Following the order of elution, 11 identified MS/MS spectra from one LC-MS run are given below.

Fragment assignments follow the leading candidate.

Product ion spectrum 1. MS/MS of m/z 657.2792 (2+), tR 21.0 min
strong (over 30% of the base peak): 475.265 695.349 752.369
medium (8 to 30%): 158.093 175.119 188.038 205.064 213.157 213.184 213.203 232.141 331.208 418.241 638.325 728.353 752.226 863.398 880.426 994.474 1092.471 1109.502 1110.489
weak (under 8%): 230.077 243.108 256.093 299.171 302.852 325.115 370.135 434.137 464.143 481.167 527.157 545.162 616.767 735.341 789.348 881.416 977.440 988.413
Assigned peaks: 158.093 y1-NH3, 175.119 y1, 205.064 b2, 230.077 internal DN, 232.141 y2, 243.108 internal NQ, 256.093 b3-CH4SO, 331.208 y3, 370.135 b4-CH4SO, 418.241 y4, 434.137 b4, 475.265 y5, 545.162 b5-NH3, 638.325 y6, 695.349 y7, 735.341 y8-NH3, 752.369 y8, 863.398 y9-NH3, 880.426 y9, 977.440 y10-NH3, 994.474 y10, 1092.471 y11-NH3, 1109.502 y11
Best hit: GM(+15.99)DNQGGYGSVGR, high
Mass error: -2.1 ppm
Bond coverage: 11 of 12

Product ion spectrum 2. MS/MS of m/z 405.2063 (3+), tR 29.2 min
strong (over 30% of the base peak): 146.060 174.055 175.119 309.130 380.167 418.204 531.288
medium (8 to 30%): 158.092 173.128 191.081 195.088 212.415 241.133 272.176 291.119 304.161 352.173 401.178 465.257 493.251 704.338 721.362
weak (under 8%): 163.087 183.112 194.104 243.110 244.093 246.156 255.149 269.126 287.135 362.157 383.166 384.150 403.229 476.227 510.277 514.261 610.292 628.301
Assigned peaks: 158.092 y1-NH3, 175.119 y1, 195.088 b2, 243.110 internal GNA, 244.093 internal NE, 287.135 y2-NH3, 291.119 b3-H2O, 304.161 y2, 309.130 b3, 352.173 a4, 362.157 b4-H2O, 380.167 b4, 401.178 y3-NH3, 418.204 y3, 465.257 a5, 476.227 b5-NH3, 493.251 b5, 514.261 y4-NH3, 531.288 y4, 704.338 y5-NH3, 721.362 y5
Best hit: HGNALW(+3.99)LNER, fairly high
Mass error: -2.4 ppm
Bond coverage: 8 of 9

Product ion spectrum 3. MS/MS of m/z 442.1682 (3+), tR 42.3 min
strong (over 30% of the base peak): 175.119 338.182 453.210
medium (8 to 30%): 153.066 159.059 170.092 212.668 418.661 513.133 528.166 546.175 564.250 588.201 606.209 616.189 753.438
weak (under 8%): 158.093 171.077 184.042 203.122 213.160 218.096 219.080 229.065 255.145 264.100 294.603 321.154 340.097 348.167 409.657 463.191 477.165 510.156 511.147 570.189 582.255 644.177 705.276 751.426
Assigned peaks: 158.093 y1-NH3, 175.119 y1, 218.096 a2, 229.065 b2-NH3, 294.603 y4-H2O++, 321.154 y2-NH3, 338.182 y2, 409.657 y6-H2O++, 418.661 y6++, 453.210 y3, 588.201 y4-H2O, 606.209 y4, 705.276 y5
Best hit: NMQDMVEDYR and an aluminium ion in place of three protons (+23.958 Da), position not fixed by the fragments, fairly high

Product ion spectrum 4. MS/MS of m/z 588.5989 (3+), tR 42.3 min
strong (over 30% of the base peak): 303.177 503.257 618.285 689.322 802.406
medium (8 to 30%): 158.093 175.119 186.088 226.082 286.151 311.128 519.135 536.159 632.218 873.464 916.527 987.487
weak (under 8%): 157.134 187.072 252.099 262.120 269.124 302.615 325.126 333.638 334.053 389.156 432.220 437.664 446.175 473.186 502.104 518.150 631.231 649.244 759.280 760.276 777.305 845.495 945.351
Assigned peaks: 158.093 y1-NH3, 175.119 y1, 186.088 internal AN, 187.072 internal AD, 286.151 y2-NH3, 303.177 y2, 334.053 b2-NH3, 432.220 y3, 503.257 y4, 518.150 b4-H2O, 519.135 b4-NH3, 536.159 b4, 618.285 y5, 631.231 b5-H2O, 632.218 b5-NH3, 649.244 b5, 689.322 y6, 760.276 b6-NH3, 777.305 b6, 802.406 y7, 945.351 b8-NH3, 987.487 y9
Best hit: QC(+119.00)ANLQNAIADAEQR, fairly high
Mass error: +1.2 ppm
Bond coverage: 10 of 14

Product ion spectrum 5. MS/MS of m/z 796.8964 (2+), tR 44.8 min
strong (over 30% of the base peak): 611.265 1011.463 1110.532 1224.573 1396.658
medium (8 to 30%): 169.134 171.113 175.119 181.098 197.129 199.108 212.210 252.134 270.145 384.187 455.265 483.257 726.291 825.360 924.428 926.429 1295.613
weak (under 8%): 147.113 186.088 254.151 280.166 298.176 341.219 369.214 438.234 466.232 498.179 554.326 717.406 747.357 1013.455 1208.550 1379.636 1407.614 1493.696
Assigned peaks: 169.134 a2, 171.113 internal PT-CO, 175.119 y1, 181.098 internal PT-H2O, 186.088 internal AN, 197.129 b2, 199.108 internal PT, 252.134 internal PTA-H2O, 270.145 internal PTA, 280.166 b3-H2O, 298.176 b3, 341.219 a4, 369.214 b4, 384.187 internal PTAN, 455.265 a5, 466.232 b5-NH3, 483.257 b5, 498.179 y3, 611.265 y4, 726.291 y5, 747.357 y13++, 825.360 y6, 924.428 y7, 1011.463 y8, 1110.532 y9, 1224.573 y10, 1295.613 y11, 1379.636 y12-NH3, 1396.658 y12, 1493.696 y13
Best hit: VPTANVSVVDLTC(+119.00)R, fairly high
Mass error: +5.3 ppm
Bond coverage: 12 of 13

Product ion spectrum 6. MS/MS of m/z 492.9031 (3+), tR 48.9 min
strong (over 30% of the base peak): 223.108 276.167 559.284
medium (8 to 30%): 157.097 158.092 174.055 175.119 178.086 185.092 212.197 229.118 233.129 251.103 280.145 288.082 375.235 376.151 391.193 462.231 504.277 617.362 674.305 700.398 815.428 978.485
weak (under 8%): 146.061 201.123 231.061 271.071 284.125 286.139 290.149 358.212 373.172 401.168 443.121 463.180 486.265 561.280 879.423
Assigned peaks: 158.092 y1-NH3, 175.119 y1, 201.123 internal ID-CO, 223.108 y4-NH3++, 229.118 internal ID, 231.061 internal DD, 276.167 y2, 280.145 y5++, 284.125 internal DPA, 286.139 internal DGI, 288.082 internal DDG, 290.149 b2, 391.193 y3, 401.168 internal DDGI, 462.231 y4, 559.284 y5, 674.305 y6
Best hit: VW(+3.99)DDGIIDPADTR, fairly high
Mass error: -1.2 ppm
Bond coverage: 7 of 12

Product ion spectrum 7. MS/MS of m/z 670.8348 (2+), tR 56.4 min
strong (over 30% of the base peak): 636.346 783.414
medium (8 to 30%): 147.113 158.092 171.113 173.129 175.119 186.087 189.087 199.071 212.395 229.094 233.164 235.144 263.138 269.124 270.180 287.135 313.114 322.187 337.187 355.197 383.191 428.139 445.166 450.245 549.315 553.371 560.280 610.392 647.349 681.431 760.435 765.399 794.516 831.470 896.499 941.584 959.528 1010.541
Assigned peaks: 158.092 y1-NH3, 175.119 y1, 189.087 a2, 199.071 b2-H2O, 229.094 internal NN, 313.114 b3-H2O, 322.187 y2, 428.139 b4-NH3, 445.166 b4, 450.245 y3, 549.315 y4, 636.346 y5, 765.399 y6-H2O, 783.414 y6, 896.499 y7, 1010.541 y8
Best hit: DTNNLFSVQFR, high
Mass error: +2.2 ppm
Bond coverage: 8 of 10

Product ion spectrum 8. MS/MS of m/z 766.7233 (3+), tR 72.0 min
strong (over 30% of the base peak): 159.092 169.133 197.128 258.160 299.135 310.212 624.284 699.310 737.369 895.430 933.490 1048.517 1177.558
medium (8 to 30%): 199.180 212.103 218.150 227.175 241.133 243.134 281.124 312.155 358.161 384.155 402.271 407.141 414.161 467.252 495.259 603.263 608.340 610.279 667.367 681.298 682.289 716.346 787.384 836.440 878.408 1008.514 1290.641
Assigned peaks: 159.092 Imm-W, 169.133 internal PV-CO, 197.128 internal PV, 199.180 internal LL-CO, 212.103 internal PN, 218.150 y2, 227.175 internal LL, 243.134 internal LE, 258.160 a2, 281.124 internal PNS-H2O, 299.135 internal PNS, 310.212 internal PVL, 312.155 internal VDP, 358.161 internal LED, 402.271 y4, 407.141 internal LC(+119.00)A, 414.161 internal DPNS, 467.252 y8++, 495.259 internal PNSPV, 603.263 internal PVLC(+119.00)A, 608.340 internal PNSPVL, 624.284 y5, 667.367 internal PVLLED, 681.298 b6-H2O, 682.289 b6-NH3, 699.310 b6, 716.346 internal PVLC(+119.00)AL, 737.369 y6, 836.440 y7, 878.408 b8-NH3, 895.430 b8, 933.490 y8, 1008.514 b9, 1048.517 y9, 1177.558 y10, 1290.641 y11
Best hit: WVDPNSPVLLEDPVLC(+119.00)ALAK, fairly high
Mass error: +2.0 ppm
Bond coverage: 11 of 19

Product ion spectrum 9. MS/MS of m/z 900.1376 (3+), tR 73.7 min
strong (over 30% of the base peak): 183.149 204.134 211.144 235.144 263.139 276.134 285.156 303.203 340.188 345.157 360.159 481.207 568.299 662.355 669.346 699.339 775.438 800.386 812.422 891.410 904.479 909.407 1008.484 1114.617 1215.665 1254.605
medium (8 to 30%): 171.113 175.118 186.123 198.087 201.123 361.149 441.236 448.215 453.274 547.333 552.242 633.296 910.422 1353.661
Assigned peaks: 183.149 internal PI-CO, 186.123 y2-H2O, 201.123 internal SI, 204.134 y2, 211.144 internal PI, 235.144 a2, 263.139 b2, 276.134 internal FQ, 285.156 internal AGGV, 303.203 y3, 340.188 internal PIE, 360.159 internal IDM, 361.149 internal W(+31.99)AA, 441.236 internal TPIE, 453.274 internal PIEI, 481.207 b3, 547.333 y5, 552.242 b4, 568.299 internal PIEID, 662.355 y6, 699.339 internal PIEIDM, 775.438 y7, 891.410 b9-H2O, 904.479 y8, 909.407 b9, 1008.484 b10, 1114.617 y10, 1215.665 y11
Best hit: YVW(+31.99)AATAGGVFQSITPIEIDMIVGK, fairly high
Mass error: +6.9 ppm
Bond coverage: 13 of 24

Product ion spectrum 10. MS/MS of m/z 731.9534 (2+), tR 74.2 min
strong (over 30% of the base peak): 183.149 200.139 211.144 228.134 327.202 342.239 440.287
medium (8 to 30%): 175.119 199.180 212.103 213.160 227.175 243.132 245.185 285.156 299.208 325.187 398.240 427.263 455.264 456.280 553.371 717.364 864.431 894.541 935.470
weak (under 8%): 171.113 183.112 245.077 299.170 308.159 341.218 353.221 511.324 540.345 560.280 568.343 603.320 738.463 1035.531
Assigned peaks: 171.113 internal GI, 183.149 internal PL-CO, 200.139 a2, 211.144 internal PL, 212.103 internal NP, 213.160 internal LV, 227.175 y2-H2O, 228.134 b2, 245.185 y2, 285.156 internal GIN, 299.170 internal IAGG, 299.208 a3, 325.187 internal INP, 327.202 b3, 342.239 y3, 440.287 b4, 456.280 y4, 553.371 b5, 894.541 b10
Best hit: NLVLIAGGVGINPLL, high
Mass error: +0.2 ppm
Bond coverage: 8 of 14

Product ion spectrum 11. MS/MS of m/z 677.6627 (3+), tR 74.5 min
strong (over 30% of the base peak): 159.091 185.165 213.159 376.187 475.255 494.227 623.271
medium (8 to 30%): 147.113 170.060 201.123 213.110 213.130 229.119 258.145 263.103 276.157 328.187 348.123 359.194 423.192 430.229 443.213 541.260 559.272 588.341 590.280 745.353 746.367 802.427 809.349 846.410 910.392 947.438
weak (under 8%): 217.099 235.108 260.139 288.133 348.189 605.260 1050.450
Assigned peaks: 147.113 y1, 159.091 Imm-W, 185.165 a2, 201.123 internal DI-CO, 213.159 b2, 217.099 internal LC, 229.119 internal DI, 235.108 internal FD-CO, 258.145 y2-H2O, 260.139 internal TW-CO, 263.103 internal FD, 276.157 y2, 288.133 internal TW, 328.187 internal DIV, 348.123 internal EAM(+15.99), 359.194 y3-CH4SO, 376.187 internal IFD, 423.192 y3, 430.229 y4-CH4SO, 443.213 internal DIVD, 475.255 b4, 494.227 y4, 559.272 y5-CH4SO, 588.341 b5, 605.260 y5-H2O, 623.271 y5, 745.353 y6-CH4SO, 802.427 b7, 809.349 y6, 910.392 y7, 1050.450 y9-CH4SO
Best hit: VIFDIVDLCTTWEAM(+15.99)EK at M+2, high
Bond coverage: 11 of 16

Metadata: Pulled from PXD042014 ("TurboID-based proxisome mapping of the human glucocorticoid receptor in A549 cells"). Species of origin: Homo sapiens. Experimental condition: strain: A549; material: cells; extract: streptavidin pull-down of biotinylated proteins. Proteolytic enzyme: trypsin. MS instrument: Q Exactive HF | fragmentation: HCD.